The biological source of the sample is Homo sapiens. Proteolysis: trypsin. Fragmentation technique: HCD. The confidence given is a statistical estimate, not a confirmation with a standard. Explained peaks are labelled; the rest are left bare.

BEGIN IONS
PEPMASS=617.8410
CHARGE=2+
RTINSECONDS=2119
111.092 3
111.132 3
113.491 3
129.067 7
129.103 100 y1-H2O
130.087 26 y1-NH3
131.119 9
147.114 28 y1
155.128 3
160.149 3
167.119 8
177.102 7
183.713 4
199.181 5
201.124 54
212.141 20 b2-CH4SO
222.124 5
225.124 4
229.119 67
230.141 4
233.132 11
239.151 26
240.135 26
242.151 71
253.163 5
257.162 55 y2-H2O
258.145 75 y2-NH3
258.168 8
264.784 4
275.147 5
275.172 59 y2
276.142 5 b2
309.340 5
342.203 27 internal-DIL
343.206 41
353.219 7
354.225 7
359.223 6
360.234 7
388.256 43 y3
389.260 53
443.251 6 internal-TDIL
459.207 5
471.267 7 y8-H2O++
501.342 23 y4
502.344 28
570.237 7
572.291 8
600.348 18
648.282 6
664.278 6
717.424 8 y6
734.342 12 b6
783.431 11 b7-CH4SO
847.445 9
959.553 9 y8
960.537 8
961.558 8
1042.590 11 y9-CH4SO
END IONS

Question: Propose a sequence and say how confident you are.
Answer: KM[Oxidation]IETDILQK (99%)

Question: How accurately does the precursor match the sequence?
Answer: The expected m/z is 617.8392, making the error +2.9 ppm.

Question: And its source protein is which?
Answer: Dynein axonemal assembly factor 8 (DNAAF8, Q8IYS4), residues 205 to 214.